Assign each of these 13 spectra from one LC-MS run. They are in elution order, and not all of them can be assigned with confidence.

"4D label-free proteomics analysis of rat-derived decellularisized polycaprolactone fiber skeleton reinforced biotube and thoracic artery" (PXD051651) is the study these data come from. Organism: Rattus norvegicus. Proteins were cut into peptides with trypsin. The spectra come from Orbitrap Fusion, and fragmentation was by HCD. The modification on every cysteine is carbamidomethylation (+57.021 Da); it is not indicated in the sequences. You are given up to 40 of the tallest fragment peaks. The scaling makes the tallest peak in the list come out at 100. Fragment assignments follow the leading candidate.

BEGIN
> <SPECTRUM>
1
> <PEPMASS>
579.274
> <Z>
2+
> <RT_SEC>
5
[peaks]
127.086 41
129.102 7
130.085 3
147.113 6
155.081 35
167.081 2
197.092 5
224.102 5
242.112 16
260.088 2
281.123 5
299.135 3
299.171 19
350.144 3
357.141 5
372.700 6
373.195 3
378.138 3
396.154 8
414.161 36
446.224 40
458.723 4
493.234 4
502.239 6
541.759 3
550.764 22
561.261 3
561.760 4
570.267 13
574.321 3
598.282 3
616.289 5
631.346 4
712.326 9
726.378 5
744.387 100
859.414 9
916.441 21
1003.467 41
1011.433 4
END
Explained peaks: y1 147.113, y4 446.224, y5 574.321, y6 631.346, y7 744.387, y7 2+ 372.700, y8 859.414, y9 916.441, y9 2+ 458.723, y10 1003.467, y10 2+ 502.239, y11 2+ 550.764, b2 155.081, b3 242.112, b4 299.135, b5 414.161, b8 712.326, b11 1011.433, y1-H2O 129.102, y1-NH3 130.085, y7-H2O 726.378, y10-H2O 2+ 493.234, y11-H2O 2+ 541.759, b3-H2O 224.102, b4-H2O 281.123, b5-H2O 396.154, a2 127.086, p-H2O 2+ 570.267, int SGD 260.088, int P[Oxidation]GK 299.171, int PSGD 357.141, int P[Oxidation]GKP[Oxidation]GE 598.282
Leading candidate: GPSGDP[Oxidation]GKP[Oxidation]GEK
How sure: 75%

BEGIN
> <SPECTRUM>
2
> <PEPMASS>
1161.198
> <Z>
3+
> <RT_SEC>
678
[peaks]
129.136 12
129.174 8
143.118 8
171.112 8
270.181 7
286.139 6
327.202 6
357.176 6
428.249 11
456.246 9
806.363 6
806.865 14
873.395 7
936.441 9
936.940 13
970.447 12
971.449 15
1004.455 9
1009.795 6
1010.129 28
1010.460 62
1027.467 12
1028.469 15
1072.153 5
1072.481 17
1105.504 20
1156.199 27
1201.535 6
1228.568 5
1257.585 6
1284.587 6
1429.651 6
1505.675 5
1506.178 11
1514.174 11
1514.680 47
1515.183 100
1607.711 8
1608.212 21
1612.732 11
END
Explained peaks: y9 873.395, y17 1514.680, y21 2+ 971.449, y22 2+ 1028.469, b2 171.112, b3 270.181, b4 327.202, b5 456.246, b11-H2O 936.441, b22-NH3 2+ 1004.455, b32-H2O 2+ 1429.651, a2 143.118, a5 428.249, int VGE 286.139
Leading candidate: GLVGEP[Oxidation]GP[Oxidation]AGSKGETGNKGEP[Oxidation]GSAGAQGP[Oxidation]P[Oxidation]GPSGEEGK
How sure: 30%

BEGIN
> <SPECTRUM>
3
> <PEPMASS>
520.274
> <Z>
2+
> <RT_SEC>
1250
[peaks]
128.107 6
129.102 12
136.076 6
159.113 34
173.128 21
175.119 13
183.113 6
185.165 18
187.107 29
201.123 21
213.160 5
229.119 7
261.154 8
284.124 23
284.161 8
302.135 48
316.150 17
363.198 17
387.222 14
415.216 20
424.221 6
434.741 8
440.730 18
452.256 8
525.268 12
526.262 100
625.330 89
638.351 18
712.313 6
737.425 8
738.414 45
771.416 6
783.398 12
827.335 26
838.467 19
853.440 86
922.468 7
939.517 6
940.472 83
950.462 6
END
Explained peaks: y1 175.119, y3 363.198, y4 526.262, y5 625.330, y6 738.414, y7 853.440, y8 940.472, b2 187.107, b3 302.135, b4 415.216, y8-H2O 922.468, b3-H2O 284.124, a2 159.113, a4 387.222, int LV-CO 185.165, int DL-CO 201.123, int LV 213.160, int DL 229.119, int SDL 316.150, immonium Y 136.076
Leading candidate: VSDLVYSTR
How sure: 99%

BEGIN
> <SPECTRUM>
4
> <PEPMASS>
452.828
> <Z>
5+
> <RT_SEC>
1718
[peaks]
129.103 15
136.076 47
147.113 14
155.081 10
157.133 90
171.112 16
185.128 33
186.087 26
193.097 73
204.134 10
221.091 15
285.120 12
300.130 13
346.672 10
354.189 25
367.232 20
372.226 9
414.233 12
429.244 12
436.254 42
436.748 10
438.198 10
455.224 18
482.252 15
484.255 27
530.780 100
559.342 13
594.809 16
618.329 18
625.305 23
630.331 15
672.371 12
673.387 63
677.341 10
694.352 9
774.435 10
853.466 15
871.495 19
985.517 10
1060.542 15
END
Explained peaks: y1 147.113, y2 204.134, y4 372.226, y5 429.244, y8 672.371, y11 2+ 482.252, y12 1060.542, y12 2+ 530.780, y12 3+ 354.189, y14 2+ 594.809, y15 2+ 630.331, y17 2+ 694.352, b2 221.091, y1-H2O 129.103, a2 193.097, int GP 155.081, int IG 171.112, int P[Oxidation]GN 285.120, int P[Oxidation]GNIG 455.224, immonium Y 136.076
Leading candidate: GYP[Oxidation]GNIGPTGAAGAPGPHGSVGPAGK
How sure: 35%

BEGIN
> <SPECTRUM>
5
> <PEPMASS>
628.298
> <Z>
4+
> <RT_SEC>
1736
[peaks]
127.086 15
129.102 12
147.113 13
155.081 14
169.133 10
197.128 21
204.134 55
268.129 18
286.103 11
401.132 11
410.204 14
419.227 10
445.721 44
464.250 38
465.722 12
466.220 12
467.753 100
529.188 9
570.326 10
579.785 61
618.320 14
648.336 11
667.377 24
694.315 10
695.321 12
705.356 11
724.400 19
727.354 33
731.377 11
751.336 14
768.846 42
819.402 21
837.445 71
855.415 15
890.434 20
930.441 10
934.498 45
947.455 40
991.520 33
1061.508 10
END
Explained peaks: y5 618.320, b13 2+ 768.846, b12-H2O 2+ 695.321
Leading candidate: RNNYATMRPDSTEIDQDTINR
How sure: 40%

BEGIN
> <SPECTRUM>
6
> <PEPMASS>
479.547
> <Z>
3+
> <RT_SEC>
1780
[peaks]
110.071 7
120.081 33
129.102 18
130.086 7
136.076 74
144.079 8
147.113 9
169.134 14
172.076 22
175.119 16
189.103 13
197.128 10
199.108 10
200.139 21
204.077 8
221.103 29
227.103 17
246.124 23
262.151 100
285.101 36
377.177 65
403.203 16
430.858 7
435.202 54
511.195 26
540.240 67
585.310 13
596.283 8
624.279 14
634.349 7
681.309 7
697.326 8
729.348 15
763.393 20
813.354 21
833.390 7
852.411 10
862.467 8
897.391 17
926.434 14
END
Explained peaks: y1 175.119, y2 262.151, y3 377.177, y4 540.240, y7 813.354, y8 926.434, b2 285.101, b4 511.195, b5 624.279, b8 897.391, b2-CH4SO 221.103, b8-CH4SO 833.390, a5 596.283, int PE-CO 199.108, int PE 227.103, immonium H 110.071, immonium F 120.081, immonium Y 136.076
Leading candidate: M[Oxidation]HPELGS[Dehydrated]FYDSR
How sure: 80%

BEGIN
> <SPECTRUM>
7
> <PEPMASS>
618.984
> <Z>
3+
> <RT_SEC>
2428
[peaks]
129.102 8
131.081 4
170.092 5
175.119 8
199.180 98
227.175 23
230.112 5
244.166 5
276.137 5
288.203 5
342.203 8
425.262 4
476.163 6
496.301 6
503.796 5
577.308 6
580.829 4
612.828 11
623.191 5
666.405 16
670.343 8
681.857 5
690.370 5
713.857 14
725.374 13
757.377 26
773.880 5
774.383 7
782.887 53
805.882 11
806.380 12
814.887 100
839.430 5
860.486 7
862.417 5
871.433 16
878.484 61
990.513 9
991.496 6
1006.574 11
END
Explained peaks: y1 175.119, y2 288.203, y3 425.262, y4 496.301, y6 666.405, y8 878.484, y9 1006.574, y9 2+ 503.796, y10 2+ 577.308, y11 2+ 612.828, y12 2+ 670.343, y13 2+ 713.857, y14 2+ 757.377, y15 2+ 814.887, y16 2+ 871.433, b2 227.175, b3 342.203, y11-CH4SO 2+ 580.829, y13-CH4SO 2+ 681.857, y14-CH4SO 2+ 725.374, y15-CH4SO 2+ 782.887, y15-H2O 2+ 805.882, y15-NH3 2+ 806.380, y16-CH4SO 2+ 839.430, y16-H2O 2+ 862.417, a2 199.180, int M[Oxidation]K 276.137
Leading candidate: LIDSSDAM[Oxidation]KPDGIAHIR
How sure: 99%

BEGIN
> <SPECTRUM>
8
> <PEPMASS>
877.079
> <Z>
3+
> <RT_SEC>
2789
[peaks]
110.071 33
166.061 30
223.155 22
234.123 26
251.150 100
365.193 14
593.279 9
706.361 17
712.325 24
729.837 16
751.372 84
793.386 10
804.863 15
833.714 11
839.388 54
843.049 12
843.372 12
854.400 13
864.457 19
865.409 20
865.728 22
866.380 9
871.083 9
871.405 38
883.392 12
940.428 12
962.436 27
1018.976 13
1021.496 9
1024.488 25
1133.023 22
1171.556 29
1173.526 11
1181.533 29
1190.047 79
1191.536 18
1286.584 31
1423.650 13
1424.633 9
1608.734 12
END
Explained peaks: y6 751.372, y7 864.457, y8 1024.488, y9 1171.556, y10 1286.584, y11 1423.650, y11 2+ 712.325, y13 1608.734, y13 2+ 804.863, y14 2+ 854.400, y16 2+ 962.436, y17 2+ 1018.976, y19 2+ 1133.023, y20 2+ 1190.047, y21 3+ 839.388, b2 251.150, b3 365.193, b5 593.279, b6 706.361, b9 1021.496, b13 2+ 729.837, b15 2+ 883.392, y20-NH3 2+ 1181.533, a2 223.155, p-H2O 3+ 871.083, p-NH3 3+ 871.405, immonium H 110.071
Leading candidate: LHNNNISEVGQHDFCLPSYQTR
How sure: 99%

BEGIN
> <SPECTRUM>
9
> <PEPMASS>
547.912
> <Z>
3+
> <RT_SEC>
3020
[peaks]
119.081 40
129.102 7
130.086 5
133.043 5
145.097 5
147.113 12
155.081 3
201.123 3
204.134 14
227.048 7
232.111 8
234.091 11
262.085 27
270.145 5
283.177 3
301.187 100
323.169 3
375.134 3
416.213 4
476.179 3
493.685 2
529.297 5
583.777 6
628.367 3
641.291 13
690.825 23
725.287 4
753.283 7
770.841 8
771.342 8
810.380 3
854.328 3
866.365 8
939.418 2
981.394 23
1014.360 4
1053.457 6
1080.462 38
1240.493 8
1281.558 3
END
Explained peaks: y1 147.113, y2 204.134, y3 301.187, y4 416.213, y5 529.297, y6 628.367, y8 939.418, y9 1053.457, y10 2+ 583.777, y11 2+ 641.291, y12 2+ 690.825, y13 2+ 770.841, b2 262.085, b4 476.179, b7 854.328, b8 1014.360, y1-H2O 129.102, y1-NH3 130.086, y3-H2O 283.177, a2 234.091, int PG 155.081, int CVD 375.134, immonium C(cam) 133.043, y13 2+ iso1 771.342
Leading candidate: TCVDINECVLDPGK and a sodium ion in place of a proton (+21.982 Da), position not fixed by the fragments
How sure: 90%

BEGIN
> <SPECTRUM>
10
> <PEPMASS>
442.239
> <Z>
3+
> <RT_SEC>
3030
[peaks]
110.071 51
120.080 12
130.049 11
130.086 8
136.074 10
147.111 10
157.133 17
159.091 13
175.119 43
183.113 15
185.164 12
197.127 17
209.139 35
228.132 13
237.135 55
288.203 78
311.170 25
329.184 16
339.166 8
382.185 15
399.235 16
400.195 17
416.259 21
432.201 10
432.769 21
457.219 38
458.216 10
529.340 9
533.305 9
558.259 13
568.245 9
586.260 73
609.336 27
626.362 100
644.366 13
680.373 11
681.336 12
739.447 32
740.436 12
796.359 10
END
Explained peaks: y1 175.119, y2 288.203, y3 416.259, y4 529.340, y5 626.362, y6 739.447, b2 237.135, b3 400.195, b4 457.219, b5 586.260, b7 796.359, y3-NH3 399.235, y5-NH3 609.336, b3-H2O 382.185, b5-H2O 568.245, b6-H2O 681.336, a2 209.139, int D[Dehydrated]LQ 339.166, immonium H 110.071, immonium Y 136.074
Leading candidate: HVYGELD[Dehydrated]LQIR
How sure: 90%

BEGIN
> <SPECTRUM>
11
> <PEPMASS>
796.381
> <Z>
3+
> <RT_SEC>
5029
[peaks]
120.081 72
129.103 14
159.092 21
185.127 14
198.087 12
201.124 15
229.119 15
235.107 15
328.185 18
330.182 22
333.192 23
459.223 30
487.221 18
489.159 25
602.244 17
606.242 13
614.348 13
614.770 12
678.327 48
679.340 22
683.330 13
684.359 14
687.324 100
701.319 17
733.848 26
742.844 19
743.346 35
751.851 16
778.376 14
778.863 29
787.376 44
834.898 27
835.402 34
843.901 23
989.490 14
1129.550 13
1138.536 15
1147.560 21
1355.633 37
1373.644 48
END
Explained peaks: y2 333.192, y8 989.490, y10 1147.560, y12 1373.644, y12 2+ 687.324, y13 2+ 751.851, y14 2+ 787.376, y15 2+ 843.901, b2 229.119, b4 487.221, b5 602.244, b6 701.319, y1-H2O 129.103, y7-NH3 835.402, y10-H2O 1129.550, y12-H2O 1355.633, y12-H2O 2+ 678.327, y13-H2O 2+ 742.844, y13-NH3 2+ 743.346, y14-H2O 2+ 778.376, y14-NH3 2+ 778.863, y15-H2O 2+ 834.898, a2 201.124, a4 459.223, int IA 185.127, int SF 235.107, int DVI 328.185, immonium F 120.081, immonium W 159.092
Leading candidate: IDFE[Dehydrated]DVIAEPEGTHSFDGIWK
How sure: 60%
Not ruled out: IDFED[Dehydrated]VIAEPEGTHSFDGIWK, probability 20%

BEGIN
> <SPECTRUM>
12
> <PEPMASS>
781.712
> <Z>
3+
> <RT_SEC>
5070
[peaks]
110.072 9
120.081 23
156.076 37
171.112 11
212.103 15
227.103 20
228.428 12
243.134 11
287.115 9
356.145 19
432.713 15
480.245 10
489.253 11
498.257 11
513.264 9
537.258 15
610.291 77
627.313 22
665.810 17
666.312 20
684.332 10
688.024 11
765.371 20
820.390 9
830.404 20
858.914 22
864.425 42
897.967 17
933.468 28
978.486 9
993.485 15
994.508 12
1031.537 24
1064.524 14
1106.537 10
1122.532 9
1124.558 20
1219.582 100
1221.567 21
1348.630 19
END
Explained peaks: y1 156.076, y2 287.115, y4 537.258, y5 666.312, y6 765.371, y7 864.425, y8 993.485, y9 1122.532, y10 1219.582, y10 2+ 610.291, y11 1348.630, y14 2+ 830.404, y15 2+ 858.914, b2 212.103, b6 627.313, b7 684.332, b11 1124.558, y11-H2O 2+ 665.810, b10-NH3 978.486, b11-H2O 1106.537, int LG 171.112, int EP 227.103, int LE 243.134, int EPE 356.145, int PSTNL 513.264, immonium H 110.072
Leading candidate: NPSTNLGPTLEPEEVVEHLMH
How sure: 99%

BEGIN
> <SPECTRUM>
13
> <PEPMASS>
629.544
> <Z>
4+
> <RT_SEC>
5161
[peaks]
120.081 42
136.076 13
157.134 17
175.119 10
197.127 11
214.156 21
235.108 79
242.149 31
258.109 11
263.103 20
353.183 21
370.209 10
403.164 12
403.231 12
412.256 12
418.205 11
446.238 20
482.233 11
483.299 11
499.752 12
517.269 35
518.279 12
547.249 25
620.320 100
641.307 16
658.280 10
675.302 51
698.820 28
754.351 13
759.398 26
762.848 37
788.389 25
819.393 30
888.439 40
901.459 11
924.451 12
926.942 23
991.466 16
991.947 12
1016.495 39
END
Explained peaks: y1 175.119, y3 418.205, y4 547.249, y5 675.302, y6 788.389, y10 2+ 641.307, y11 2+ 698.820, y12 2+ 762.848, y13 2+ 819.393, y15 2+ 926.942, b2 263.103, b9 991.466, y5-NH3 658.280, b4-H2O 403.164, a2 235.108, int QL-CO 214.156, int QL 242.149, int QE 258.109, int QLQ 370.209, immonium F 120.081
Leading candidate: DFSALESQLQDTQELLQEENR, carrying a sodium ion in place of a proton (+21.982 Da) at an undetermined site
How sure: 90%